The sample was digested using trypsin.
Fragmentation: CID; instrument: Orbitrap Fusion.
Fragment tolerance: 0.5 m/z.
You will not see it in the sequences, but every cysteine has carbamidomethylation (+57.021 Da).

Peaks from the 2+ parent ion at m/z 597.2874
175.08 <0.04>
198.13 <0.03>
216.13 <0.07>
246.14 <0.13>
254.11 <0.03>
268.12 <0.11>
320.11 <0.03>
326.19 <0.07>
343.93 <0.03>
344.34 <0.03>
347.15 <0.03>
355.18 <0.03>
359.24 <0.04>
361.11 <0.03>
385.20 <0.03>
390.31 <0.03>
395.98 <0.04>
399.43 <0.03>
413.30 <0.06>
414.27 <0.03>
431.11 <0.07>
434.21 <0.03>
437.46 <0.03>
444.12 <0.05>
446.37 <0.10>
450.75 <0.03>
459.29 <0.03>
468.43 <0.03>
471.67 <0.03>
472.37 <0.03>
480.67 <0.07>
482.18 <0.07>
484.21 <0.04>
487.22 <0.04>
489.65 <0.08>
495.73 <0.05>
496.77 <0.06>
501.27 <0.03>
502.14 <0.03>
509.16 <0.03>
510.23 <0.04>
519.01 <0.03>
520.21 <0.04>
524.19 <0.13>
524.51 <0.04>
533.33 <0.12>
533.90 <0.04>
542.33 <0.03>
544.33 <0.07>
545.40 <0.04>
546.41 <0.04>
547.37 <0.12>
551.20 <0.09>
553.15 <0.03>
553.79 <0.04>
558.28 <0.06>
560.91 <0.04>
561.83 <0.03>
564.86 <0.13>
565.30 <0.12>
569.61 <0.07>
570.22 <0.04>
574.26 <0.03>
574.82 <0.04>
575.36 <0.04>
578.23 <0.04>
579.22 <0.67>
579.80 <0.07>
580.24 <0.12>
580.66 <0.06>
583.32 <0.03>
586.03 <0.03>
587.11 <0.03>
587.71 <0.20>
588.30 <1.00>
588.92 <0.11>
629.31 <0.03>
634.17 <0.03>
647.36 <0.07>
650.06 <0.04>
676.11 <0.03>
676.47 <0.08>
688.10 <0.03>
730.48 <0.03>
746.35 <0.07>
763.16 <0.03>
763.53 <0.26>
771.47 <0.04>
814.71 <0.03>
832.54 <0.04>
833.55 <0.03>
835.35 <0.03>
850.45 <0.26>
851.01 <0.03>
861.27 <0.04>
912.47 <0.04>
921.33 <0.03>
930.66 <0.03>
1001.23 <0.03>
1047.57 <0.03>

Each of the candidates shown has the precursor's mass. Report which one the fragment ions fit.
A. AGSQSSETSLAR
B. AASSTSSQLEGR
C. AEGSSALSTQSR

A
Matched b and y ions by option: 16 for A, 4 for B and 6 for C.

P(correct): 99%
Annotated peaks: 175.08 [y1 +R] | 246.14 [y2 +A] | 359.24 [y3 +L] | 446.37 [y4 +S] | 547.37 [y5 +T] | 676.47 [y6 +E] | 763.53 [y7 +S] | 850.45 [y8 +S] | 533.33 [y10++ +SQ] | 216.13 [b3 +AGS] | 344.34 [b4 +Q] | 647.36 [b7 +SSE] | 835.35 [b9 +TS] | 1047.57 [y10-H2O] | 198.13 [b3-H2O] | 326.19 [b4-H2O] | 413.30 [b5-H2O] | 501.27 [b6-NH3] | 629.31 [b7-H2O] | 588.30 [prec-H2O++]